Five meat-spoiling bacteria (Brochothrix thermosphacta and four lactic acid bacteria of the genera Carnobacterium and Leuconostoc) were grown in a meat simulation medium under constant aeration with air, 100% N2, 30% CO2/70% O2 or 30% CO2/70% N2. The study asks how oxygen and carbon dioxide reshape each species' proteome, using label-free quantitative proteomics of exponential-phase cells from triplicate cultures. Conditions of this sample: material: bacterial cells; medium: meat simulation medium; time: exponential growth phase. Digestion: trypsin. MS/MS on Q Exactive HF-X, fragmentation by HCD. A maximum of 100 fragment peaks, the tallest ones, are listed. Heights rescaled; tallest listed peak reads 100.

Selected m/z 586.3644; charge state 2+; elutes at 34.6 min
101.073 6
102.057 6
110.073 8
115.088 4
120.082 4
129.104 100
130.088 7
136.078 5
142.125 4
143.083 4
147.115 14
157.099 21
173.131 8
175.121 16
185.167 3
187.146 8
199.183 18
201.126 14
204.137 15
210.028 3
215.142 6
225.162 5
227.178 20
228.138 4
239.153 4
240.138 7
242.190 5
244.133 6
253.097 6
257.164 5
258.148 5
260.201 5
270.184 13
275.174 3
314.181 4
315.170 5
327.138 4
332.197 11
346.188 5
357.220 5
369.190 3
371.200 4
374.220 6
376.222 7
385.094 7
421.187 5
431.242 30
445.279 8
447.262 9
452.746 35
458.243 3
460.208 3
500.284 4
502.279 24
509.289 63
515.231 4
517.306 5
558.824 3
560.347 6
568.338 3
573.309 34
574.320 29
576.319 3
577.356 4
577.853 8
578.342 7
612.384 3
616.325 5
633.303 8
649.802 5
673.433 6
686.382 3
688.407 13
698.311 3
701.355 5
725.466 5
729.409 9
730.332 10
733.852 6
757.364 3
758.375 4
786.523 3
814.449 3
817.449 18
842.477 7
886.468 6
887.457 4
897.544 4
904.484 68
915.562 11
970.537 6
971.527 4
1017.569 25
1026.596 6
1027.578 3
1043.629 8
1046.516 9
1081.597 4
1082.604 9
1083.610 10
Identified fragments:
| m/z | ion |
|---|---|
| 147.12 | y1 |
| 275.17 | y2 |
| 376.22 | y3 |
| 447.26 | y4 |
| 560.35 | y5 |
| 673.43 | y6 |
| 786.52 | y7 |
| 915.56 | y8 |
| 1043.63 | y9 |
| 257.16 | b2 |
| 612.38 | b5 |
| 725.47 | b6 |
| 897.54 | b8 |
| 129.10 | y1-H2O |
| 130.09 | y1-NH3 |
| 258.15 | y2-NH3 |
| 1026.60 | y9-NH3 |
| 239.15 | b2-H2O |
| 240.14 | b2-NH3 |
| 577.36 | precursor-H2O++ |
| 577.85 | precursor-NH3++ |
| 101.07 | immonium Q |
| 102.06 | immonium E |
Top candidate: KQELLIATQK
Confidence: 90%
Modifications: none | Chemical formula: C52H94N14O16 | Calculated monoisotopic mass: 1170.6972 Da | Precursor mass error: +14.5 ppm | Explained intensity: 24% | Backbone bonds with an ion: 9 of 9 | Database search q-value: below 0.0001 | Organism: Leuconostoc gelidum | Precursor neutral mass: 1170.714 Da
Probably mixed in: ILVKPAEEGSGVAAGGAAR, 3+, precursor 585.00. Ions: y1 175.12, b2 227.18, y4 374.22, y5 431.24, y6 502.28, y9 729.41, b11 1081.60